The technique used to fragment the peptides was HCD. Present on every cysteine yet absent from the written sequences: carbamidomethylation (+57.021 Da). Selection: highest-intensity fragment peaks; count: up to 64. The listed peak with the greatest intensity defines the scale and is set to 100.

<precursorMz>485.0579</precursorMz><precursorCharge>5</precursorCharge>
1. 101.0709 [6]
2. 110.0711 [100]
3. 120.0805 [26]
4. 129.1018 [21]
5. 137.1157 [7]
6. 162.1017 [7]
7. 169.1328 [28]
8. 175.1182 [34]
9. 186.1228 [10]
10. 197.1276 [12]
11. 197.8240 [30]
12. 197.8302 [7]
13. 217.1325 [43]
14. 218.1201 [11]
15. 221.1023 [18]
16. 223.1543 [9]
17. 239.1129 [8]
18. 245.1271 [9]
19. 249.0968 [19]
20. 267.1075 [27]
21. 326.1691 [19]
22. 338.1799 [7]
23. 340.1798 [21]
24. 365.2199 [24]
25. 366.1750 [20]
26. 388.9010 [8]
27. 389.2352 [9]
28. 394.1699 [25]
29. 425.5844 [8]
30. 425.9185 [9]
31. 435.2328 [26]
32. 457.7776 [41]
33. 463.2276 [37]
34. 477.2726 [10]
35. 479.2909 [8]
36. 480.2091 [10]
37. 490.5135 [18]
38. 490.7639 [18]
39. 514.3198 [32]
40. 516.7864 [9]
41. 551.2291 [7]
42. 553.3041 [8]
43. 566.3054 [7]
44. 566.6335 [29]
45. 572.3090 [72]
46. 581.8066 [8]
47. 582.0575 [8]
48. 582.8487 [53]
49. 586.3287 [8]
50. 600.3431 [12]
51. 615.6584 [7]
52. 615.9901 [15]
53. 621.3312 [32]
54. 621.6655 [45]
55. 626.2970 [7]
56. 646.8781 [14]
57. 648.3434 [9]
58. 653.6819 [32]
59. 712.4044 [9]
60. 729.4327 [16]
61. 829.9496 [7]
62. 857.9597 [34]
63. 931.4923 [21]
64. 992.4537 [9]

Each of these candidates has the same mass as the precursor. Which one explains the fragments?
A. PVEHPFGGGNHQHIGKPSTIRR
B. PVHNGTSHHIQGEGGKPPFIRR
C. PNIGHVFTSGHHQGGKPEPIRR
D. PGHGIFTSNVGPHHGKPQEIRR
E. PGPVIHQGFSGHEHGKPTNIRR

Option A.

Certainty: 99%
Matched peaks: 110.0711 is immonium H; 572.3090 is y16+++; 582.8487 is y10++; 621.6655 is y17+++ iso1; 217.1325 is int. PF-CO; 457.7776 is y8++; 463.2276 is b4; 857.9597 is y16++; 175.1182 is y1; 653.6819 is y18+++; 621.3312 is y17+++; 514.3198 is y9++; 169.1328 is a2; 267.1075 is int. EH; 120.0805 is immonium F; 435.2328 is a4; 365.2199 is y6++; 931.4923 is y17++; 366.1750 is int. VEH; 249.0968 is int. EH-H2O; 326.1691 is b3; 729.4327 is y6; 646.8781 is y11++; 197.1276 is b2; 477.2726 is y12+++; 186.1228 is int. GK; 245.1271 is int. PF; 992.4537 is b10; 389.2352 is y10+++ iso1; 712.4044 is y6-NH3; 553.3041 is y15+++; 388.9010 is y10+++; 239.1129 is int. EH-CO; 101.0709 is immonium Q